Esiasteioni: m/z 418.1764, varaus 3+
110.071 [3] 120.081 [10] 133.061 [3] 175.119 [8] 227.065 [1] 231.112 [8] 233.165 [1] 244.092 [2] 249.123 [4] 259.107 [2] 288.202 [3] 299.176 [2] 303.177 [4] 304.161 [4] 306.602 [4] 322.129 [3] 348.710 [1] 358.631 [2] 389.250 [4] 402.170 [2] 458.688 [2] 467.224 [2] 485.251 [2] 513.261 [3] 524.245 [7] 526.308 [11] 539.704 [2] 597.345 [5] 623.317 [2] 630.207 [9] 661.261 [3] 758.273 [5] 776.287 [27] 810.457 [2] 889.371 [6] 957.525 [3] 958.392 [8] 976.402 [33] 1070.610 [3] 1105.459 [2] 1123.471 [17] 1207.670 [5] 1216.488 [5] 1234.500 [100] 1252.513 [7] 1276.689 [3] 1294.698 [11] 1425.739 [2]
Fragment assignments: 976.402 -> y8+; 776.287 -> y6+; 1123.471 -> y9+; 120.081 -> immonium F; 630.207 -> b5+; 175.119 -> y1+; 958.392 -> y8-H2O+; 524.245 -> y4+; 1252.513 -> p+; 889.371 -> y7+; 758.273 -> y6-H2O+; 249.123 -> a2+; 304.161 -> y2+; 467.224 -> y3+; 1105.459 -> y9-H2O+; 259.107 -> b2-H2O+; 623.317 -> y5+
Peptide: EFSIDVGYER with a calcium ion in place of two protons (+37.947 Da); the site is not settled [0.90]
Source protein: Actin-related protein 3 (Actr3, Q99JY9)
Location: 266-275
Measured neutral mass: 1251.507 Da

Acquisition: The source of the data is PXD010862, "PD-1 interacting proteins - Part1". Source species: Mus musculus. Conditions of this sample: material: CD4+ effector T cells; extract: Strep-Tactin affinity purification of PD-1 complexes. Peptides were produced with trypsin as the protease. Tandem mass spectra were obtained on Orbitrap Fusion Lumos. Processing: isotope clusters collapsed and converted to charge 1; other peaks left as measured.